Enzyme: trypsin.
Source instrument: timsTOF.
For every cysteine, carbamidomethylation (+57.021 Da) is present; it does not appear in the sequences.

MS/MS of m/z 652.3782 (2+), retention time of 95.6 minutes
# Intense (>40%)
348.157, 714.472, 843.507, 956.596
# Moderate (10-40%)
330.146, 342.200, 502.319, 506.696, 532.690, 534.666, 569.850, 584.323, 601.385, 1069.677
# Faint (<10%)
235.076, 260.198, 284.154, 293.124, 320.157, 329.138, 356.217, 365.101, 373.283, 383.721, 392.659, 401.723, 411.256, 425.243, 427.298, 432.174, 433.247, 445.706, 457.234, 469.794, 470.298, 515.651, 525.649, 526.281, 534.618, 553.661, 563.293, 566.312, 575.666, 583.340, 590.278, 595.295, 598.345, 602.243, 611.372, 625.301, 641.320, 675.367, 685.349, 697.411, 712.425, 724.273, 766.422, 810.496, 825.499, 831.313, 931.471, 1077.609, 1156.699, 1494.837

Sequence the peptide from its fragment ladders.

Charge 2+ and m/z 652.3782 put the neutral mass of the precursor at 1302.742 Da.

y ladder, starting at 19.018 for water plus a proton, read from the C-terminus:
y2 260.198: +241.180 = a gap, perhaps K + L/I
y3 373.283: +113.085 = L/I
y4 502.319: +129.036 = E
y5 601.385: +99.066 = V
y6 714.472: +113.087 = L/I
y7 843.507: +129.035 = E
y8 956.596: +113.089 = L/I
y9 1069.677: +113.081 = L/I
y10 1156.699: +87.022 = S
Difference between MH+ and the last y ion: 147.05 = M(+15.99)

The b ions, taken from the N-terminus, build up from a proton (1.007):
b2 235.076: +234.069 = a gap, perhaps M(+15.99) + S
b3 348.157: +113.081 = L/I
b5 590.278: +242.121 = a gap, perhaps E + L/I, or K + N, or N + Q
b? 931.471: +341.193 = an unassigned stretch
From the end of the b ladder to the whole peptide (MH+, less water): 354.27 = an unassigned stretch

These singly charged ions give only part of the sequence: M[Oxidation]SLLELVEL<241.180>. Any L could be I.

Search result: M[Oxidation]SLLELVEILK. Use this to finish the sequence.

Gap 241.180 -> LK (241.179)
Peptide mass: 1302.747 Da (calculated).

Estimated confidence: near certain
Identified fragments: {"235.076": "b2", "260.198": "y2", "320.157": "a3", "330.146": "b3-H2O", "342.200": "int(ELV)", "348.157": "b3", "356.217": "int(LLE)", "373.283": "y3", "469.794": "y8-H2O 2+", "470.298": "y8-NH3 2+", "502.319": "y4", "526.281": "b5-CH4SO", "569.850": "y10-H2O 2+", "590.278": "b5", "601.385": "y5", "685.349": "b6-H2O", "714.472": "y6", "825.499": "y7-H2O", "843.507": "y7", "931.471": "b8", "956.596": "y8", "1069.677": "y9", "1156.699": "y10"}